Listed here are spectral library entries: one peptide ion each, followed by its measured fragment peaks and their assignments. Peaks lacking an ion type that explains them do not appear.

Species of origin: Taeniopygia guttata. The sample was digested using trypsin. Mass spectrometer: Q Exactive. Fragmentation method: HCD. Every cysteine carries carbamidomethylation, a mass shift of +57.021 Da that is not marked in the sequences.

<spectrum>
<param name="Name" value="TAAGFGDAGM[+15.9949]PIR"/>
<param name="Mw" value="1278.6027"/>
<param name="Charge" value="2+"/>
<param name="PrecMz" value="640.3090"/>
<mass_to_charge>120.081 145.097 173.092 175.119 244.132 283.141 301.152 385.256 589.305 596.354 660.349 711.380 768.401 775.370 832.401 915.469 972.492 979.458 1036.485 1043.528</mass_to_charge>
<RelativeIntensity>72 80 100 31 14 5 6 20 19 20 19 6 32 9 46 8 29 7 19 21</RelativeIntensity>
<label>"Imm-F" "a2" "b2" "y1" "b3" "b4-H2O" "b4" "y3" "y5" "y6-CH4SO" "y6" "y7-CH4SO" "y8-CH4SO" "y7" "y8" "y9-CH4SO" "y10-CH4SO" "y9" "y10" "y11-CH4SO"</label>
</spectrum>
Conf.: 99%

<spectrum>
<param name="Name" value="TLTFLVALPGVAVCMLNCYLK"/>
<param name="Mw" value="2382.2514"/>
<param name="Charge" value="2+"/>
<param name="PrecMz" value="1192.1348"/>
<mass_to_charge>215.140 249.123 298.175 316.185 344.197 362.207 445.242 461.276 463.255 475.292 558.329 576.339 657.397 697.330 728.434 746.447 841.518 941.459 1101.488 1200.569 1271.591 1427.677 1507.709 1524.739 1637.823 1708.862 1807.937</mass_to_charge>
<RelativeIntensity>8 6 11 5 8 9 14 6 6 5 15 7 13 8 24 10 6 5 9 6 12 5 6 100 12 14 6</RelativeIntensity>
<label>"b2" "internal TF" "b3-H2O" "b3" "internal LTF-H2O" "internal LTF" "b4-H2O" "internal TFLV" "b4" "internal LTFL" "b5-H2O" "b5" "b6-H2O" "y5" "b7-H2O" "b7" "b8-H2O" "y7" "y8" "y9" "y10" "y12" "y13-NH3" "y13" "y14" "y15" "y16"</label>
</spectrum>
Conf.: 99%

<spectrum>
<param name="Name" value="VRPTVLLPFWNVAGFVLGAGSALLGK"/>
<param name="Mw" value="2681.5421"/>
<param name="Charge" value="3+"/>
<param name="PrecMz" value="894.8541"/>
<mass_to_charge>186.123 204.134 214.118 217.133 227.175 239.150 245.128 256.176 301.130 317.219 430.302 431.208 501.339 545.248 553.341 588.366 644.318 662.381 666.427 711.912 712.415 716.433 751.517 773.451 779.513 886.535 985.605 1023.633 1132.665 1189.696 1209.717 1260.733 1323.763 1422.808 1493.860</mass_to_charge>
<RelativeIntensity>8 29 9 20 6 8 21 9 14 20 12 10 6 32 7 9 16 9 14 6 8 15 13 68 100 49 24 43 12 40 15 37 18 7 7</RelativeIntensity>
<label>"y2-H2O" "y2" "internal NV" "internal PF-CO" "internal LL" "b2-NH3" "internal PF" "b2" "internal WN" "y3" "y4" "internal PFW" "y5" "internal PFWN" "b5" "y6" "internal PFWNV" "b11²⁺" "b6" "b12²⁺" "b12²⁺ M+1" "y8" "a7" "y9" "b7" "y10" "y11" "b9" "y12" "y13" "b10" "y14" "b11" "b12" "b13"</label>
</spectrum>
Conf.: 99%

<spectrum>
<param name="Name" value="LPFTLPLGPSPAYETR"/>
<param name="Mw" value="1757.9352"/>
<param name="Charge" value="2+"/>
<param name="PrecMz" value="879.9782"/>
<mass_to_charge>143.118 171.113 175.119 183.149 211.144 217.133 245.129 276.167 328.165 346.176 358.214 431.266 441.250 459.260 544.350 554.335 572.348 920.448 977.468 1090.556 1187.606 1300.692 1401.732 1548.802</mass_to_charge>
<RelativeIntensity>6 5 8 11 12 6 7 6 21 15 5 6 24 19 12 7 6 13 18 6 100 8 7 5</RelativeIntensity>
<label>"internal LG-CO" "internal LG" "y1" "a2" "b2" "internal PF-CO" "internal PF" "y2" "internal PFT-H2O" "internal PFT" "b3" "a4" "b4-H2O" "b4" "a5" "b5-H2O" "b5" "y8" "y9" "y10" "y11" "y12" "y13" "y14"</label>
</spectrum>
Conf.: 99%